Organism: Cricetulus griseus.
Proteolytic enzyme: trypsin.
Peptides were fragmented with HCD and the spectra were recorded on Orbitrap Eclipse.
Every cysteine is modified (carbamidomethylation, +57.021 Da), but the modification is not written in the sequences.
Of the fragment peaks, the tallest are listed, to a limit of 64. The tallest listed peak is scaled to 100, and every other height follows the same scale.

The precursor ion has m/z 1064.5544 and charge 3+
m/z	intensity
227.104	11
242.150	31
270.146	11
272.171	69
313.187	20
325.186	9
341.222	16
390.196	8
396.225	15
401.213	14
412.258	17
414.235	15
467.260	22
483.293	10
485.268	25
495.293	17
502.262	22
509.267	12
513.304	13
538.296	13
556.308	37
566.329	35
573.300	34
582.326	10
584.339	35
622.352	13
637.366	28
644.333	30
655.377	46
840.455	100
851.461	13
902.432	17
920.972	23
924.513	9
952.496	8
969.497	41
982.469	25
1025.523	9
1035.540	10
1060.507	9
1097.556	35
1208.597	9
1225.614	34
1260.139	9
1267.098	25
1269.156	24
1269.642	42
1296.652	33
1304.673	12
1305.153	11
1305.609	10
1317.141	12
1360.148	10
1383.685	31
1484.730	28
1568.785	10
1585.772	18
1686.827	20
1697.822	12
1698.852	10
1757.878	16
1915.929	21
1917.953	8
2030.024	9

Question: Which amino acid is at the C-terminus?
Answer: Residue: arginine (R).

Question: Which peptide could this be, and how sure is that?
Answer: AVAVATAAPATPAAISAATTTSAQQEPVAATEPR
Match confidence: 99%

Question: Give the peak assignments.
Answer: 272.171: y2, 401.213: y3, 502.262: y4, 573.300: y5, 644.333: y6, 840.455: y8, 969.497: y9, 1097.556: y10, 1225.614: y11, 1296.652: y12, 1383.685: y13, 1484.730: y14, 1585.772: y15, 1686.827: y16, 1757.878: y17, 1915.929: y19, 1304.673: y27++, 242.150: b3, 341.222: b4, 412.258: b5, 513.304: b6, 584.339: b7, 655.377: b8, 924.513: b11, 1208.597: y11-NH3, 1260.139: y26-H2O++, 495.293: b6-H2O, 566.329: b7-H2O, 637.366: b8-H2O, 227.104: internal-EP, 270.146: internal-PAT

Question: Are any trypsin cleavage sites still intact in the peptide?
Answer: Zero missed sites.

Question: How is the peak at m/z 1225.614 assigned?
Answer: m/z 1225.614 is assigned as y11, that is, the last 11 residues (QQEPVAATEPR), charge 1+.

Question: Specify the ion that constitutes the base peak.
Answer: Assignment for m/z 840.455: y8, i.e. the last 8 residues (PVAATEPR), charge 1+.